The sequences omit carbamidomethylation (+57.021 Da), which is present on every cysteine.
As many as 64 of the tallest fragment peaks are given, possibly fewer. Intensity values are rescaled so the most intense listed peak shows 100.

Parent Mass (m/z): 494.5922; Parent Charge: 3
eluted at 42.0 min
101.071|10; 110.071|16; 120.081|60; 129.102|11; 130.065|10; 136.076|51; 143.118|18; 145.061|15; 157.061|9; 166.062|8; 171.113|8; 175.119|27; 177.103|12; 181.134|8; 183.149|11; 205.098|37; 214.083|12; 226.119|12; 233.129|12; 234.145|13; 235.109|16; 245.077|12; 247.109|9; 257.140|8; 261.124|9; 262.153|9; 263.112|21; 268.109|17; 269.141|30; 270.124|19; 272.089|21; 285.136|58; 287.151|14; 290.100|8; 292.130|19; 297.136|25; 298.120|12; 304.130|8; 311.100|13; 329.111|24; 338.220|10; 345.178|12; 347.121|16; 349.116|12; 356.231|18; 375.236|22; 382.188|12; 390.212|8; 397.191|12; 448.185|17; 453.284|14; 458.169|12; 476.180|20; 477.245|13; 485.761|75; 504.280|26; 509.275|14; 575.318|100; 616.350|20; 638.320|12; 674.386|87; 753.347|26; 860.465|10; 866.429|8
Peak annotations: 120.08 (Imm-F), 136.08 (Imm-Y), 753.35 (y6), 616.35 (b5), 356.23 (b3), 509.28 (y4), 453.28 (b4), 234.15 (y2), 638.32 (y5), 345.18 (y3-NH3), 129.10 (y1-H2O), 101.07 (Imm-Q), 338.22 (b3-H2O), 866.43 (y7)
Sequences that fit:
- KVQPYLDEFQSK 99%
Theoretical neutral mass: 1480.7562 Da
Error: -1.0 ppm
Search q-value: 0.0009
Source protein: Apolipoprotein A-I (APOA1, A0A6J2BWZ3)
Residues: 119-130
Species: Zalophus californianus
Neutral mass: 1480.755 Da

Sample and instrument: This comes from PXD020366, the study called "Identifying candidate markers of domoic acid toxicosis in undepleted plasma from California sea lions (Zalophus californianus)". The origin of the sample is Zalophus californianus. The sample: material: plasma, undepleted. The proteins had been digested by trypsin. Which instrument? Orbitrap Fusion Lumos.